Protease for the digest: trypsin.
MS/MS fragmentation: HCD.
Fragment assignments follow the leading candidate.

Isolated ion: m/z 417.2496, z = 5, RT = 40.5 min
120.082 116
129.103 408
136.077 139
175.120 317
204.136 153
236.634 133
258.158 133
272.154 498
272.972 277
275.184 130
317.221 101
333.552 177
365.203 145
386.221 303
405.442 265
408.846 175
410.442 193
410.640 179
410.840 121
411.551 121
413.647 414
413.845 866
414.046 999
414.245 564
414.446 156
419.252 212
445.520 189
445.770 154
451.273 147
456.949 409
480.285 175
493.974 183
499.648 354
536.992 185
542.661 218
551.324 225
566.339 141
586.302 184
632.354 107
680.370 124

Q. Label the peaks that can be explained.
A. y1+ (175.120), y7+++ (333.552), y9+++ (419.252), y10+++ (456.949), y11+++ (499.648), y12+++ (542.661), y13+++ (566.339), b2+ (258.158), b3+ (386.221), b5+ (586.302), b7++ (414.245), p-H2O^5 (413.647), p-NH3^5 (413.845), p-NH3^5 isotope (414.046)

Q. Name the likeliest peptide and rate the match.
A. RTQAEKLQELLRRRER, probability 98%